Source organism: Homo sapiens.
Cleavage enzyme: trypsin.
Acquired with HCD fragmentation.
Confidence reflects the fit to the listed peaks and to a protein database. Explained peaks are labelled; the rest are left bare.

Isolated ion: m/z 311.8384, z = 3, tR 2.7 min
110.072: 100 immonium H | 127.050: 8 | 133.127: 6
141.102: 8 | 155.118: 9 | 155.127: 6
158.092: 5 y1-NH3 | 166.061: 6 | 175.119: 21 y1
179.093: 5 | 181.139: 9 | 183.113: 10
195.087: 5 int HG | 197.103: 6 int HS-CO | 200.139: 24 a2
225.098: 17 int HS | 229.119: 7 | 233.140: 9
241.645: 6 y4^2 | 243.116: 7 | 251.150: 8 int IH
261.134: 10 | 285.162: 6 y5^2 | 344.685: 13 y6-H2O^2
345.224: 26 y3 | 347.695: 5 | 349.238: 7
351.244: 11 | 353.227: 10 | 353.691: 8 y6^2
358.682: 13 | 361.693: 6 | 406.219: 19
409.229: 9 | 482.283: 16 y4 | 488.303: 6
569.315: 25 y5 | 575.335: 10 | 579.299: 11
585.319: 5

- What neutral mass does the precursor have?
  932.493 Da [(m/z − 1.00728) × 3].

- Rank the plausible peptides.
  NIHSHGLR
ID confidence: high, 99%

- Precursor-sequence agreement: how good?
  The error is -0.7 ppm, given a calculated m/z of 311.8386.